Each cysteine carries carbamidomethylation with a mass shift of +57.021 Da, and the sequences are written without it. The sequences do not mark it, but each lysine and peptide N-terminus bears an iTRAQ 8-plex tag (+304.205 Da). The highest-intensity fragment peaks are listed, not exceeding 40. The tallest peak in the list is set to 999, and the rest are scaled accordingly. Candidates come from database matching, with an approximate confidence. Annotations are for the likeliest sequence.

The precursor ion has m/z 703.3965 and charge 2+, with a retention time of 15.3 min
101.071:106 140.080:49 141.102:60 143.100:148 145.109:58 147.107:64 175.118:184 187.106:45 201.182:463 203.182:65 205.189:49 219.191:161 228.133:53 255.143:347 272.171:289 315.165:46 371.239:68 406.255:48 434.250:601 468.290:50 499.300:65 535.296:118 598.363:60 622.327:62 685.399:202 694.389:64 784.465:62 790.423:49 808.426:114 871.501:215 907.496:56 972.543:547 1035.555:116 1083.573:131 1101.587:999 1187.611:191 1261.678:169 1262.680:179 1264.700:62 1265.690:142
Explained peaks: y1 +R 175.118 | y2 +P 272.171 | y3 +V 371.239 | y4 +Q 499.300 | y5 +V 598.363 | y6 +S 685.399 | y7 +V 784.465 | y8 +S 871.501 | y9 +T 972.543 | b1 +E 434.250 | b2 +T 535.296 | b3 +S 622.327 | b5 +VS 808.426 | b6 +V 907.496 | b7 +Q 1035.555 | y2-NH3 255.143 | b5-H2O 790.423 | a1 406.255 | precursor-H2O^2 694.389 | int SV 187.106 | int VQ 228.133 | int SVQ 315.165 | imm(Q) 101.071
Peptide matches:
- ETSVSVQVPR [high, 99%]
Modified residues: only the fixed ones; Formula: C53[13C]7H104N17[15N]O20; Precursor mass error: -6.8 ppm; Bonds covered: 9 of 9; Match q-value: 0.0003; Species: Ctenopharyngodon idella; Measured neutral mass: 1404.778 Da; Order not fixed by the main ion series: none

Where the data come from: The peptides come from proteins digested with trypsin. Instrument | Q Exactive.